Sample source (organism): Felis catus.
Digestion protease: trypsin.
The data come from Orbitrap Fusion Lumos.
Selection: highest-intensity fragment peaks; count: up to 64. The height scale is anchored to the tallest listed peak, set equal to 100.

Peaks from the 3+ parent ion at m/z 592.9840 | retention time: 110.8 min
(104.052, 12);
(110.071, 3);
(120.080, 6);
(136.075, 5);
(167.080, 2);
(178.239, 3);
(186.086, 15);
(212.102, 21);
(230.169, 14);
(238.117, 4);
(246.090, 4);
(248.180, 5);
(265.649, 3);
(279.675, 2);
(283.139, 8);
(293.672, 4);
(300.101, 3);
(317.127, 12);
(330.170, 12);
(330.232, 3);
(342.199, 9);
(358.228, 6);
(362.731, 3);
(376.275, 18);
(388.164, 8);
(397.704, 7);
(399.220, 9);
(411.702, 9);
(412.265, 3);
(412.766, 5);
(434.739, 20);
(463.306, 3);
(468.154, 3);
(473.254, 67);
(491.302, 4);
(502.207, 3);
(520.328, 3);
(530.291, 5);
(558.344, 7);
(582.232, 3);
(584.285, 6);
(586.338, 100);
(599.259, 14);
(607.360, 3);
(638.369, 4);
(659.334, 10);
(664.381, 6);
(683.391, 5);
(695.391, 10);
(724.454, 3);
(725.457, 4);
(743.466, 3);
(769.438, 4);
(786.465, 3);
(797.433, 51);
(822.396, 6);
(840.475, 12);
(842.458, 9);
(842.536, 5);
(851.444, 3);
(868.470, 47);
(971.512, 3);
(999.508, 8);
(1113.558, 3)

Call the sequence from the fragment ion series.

The 3+ precursor at m/z 592.9840 corresponds to a neutral mass of 1775.930 Da.

y ladder from the C-terminus, baseline water + proton = 19.018:
y1 376.275: +357.257 = K(+229.16)
y2 491.302: +115.027 = D
y3 638.369: +147.067 = F
y4 695.391: +57.022 = G
y5 842.458: +147.067 = F
From the last y ion to the intact peptide (MH+): 934.48 = a gap of unknown composition

Beginning at a proton (1.007), read the b ions from the N-terminus:
b2 530.291: +529.284 = a gap that may be H + Y, or N + W, after taking off the terminal +229.16 (this step gives no order)
b3 659.334: +129.043 = E
b4 822.396: +163.062 = Y

Across the two ladders, b 822.396 to the complement of y 842.458: 113.09 = L/I

These steps get as far as <529.284>EYLFGFDK(tmt), leaving the gaps open. Any L could be I.

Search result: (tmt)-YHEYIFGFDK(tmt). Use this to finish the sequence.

529.284 Da is (tmt)-YH, whose residues add up to 529.285.
The peptide's calculated mass is 1775.929 Da.

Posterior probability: 0.99
Fragment ions: 376.28 -> y_1; 230.17 -> cleaved tag; 330.17 -> b_3 2+; 659.33 -> b_3; 695.39 -> y_4; 411.70 -> b_4 2+; 842.46 -> y_5; 822.40 -> b_4; 120.08 -> Imm-F; 136.08 -> Imm-Y; 530.29 -> b_2; 491.30 -> y_2; 638.37 -> y_3; 265.65 -> b_2 2+; 110.07 -> Imm-H